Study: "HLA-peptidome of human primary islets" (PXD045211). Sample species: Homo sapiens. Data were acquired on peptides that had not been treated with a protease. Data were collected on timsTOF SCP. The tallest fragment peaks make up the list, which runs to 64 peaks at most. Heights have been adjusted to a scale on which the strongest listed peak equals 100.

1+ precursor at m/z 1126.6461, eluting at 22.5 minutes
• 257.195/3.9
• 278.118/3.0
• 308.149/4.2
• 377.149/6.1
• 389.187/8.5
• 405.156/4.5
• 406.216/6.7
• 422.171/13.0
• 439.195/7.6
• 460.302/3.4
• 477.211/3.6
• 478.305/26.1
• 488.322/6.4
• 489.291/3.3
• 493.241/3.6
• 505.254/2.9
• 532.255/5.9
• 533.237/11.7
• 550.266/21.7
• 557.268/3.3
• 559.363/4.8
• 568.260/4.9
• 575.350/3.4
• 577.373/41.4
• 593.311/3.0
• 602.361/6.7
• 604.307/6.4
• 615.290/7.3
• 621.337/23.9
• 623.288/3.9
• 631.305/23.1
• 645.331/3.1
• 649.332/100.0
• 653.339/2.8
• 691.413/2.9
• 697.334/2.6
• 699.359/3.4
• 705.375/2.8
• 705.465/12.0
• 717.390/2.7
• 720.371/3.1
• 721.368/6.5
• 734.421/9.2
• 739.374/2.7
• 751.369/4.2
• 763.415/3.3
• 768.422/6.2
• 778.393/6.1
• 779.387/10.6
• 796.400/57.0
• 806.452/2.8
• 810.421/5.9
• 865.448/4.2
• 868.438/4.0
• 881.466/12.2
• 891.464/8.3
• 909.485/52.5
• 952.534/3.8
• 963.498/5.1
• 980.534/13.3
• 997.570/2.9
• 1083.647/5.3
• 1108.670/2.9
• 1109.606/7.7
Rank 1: GSYNKVFLAK
Confidence: 0.99
Mods: none
Error: +18.3 ppm
Explained intensity: 68%
Protein: 26S proteasome non-ATPase regulatory subunit 8 (PSMD8, P48556)
Measured neutral mass: 1125.639 Da
Residues the ladder does not order: G1-N4
Marked peaks: y_4 (478.305), y_5 (577.373), y_6 (705.465), b_4 (422.171), b_5 (550.266), b_6 (649.332), b_7 (796.400), b_8 (909.485), b_9 (980.534), b_5-H2O (532.255), b_5-NH3 (533.237), b_7-H2O (778.393), b_7-NH3 (779.387), b_8-H2O (891.464), b_9-NH3 (963.498), a_6 (621.337), a_9 (952.534), prec-NH3 (1109.606), internal-YN (278.118), internal-YNK (406.216), internal-KVFL (488.322), internal-NKVF (489.291), internal-SYNK (493.241)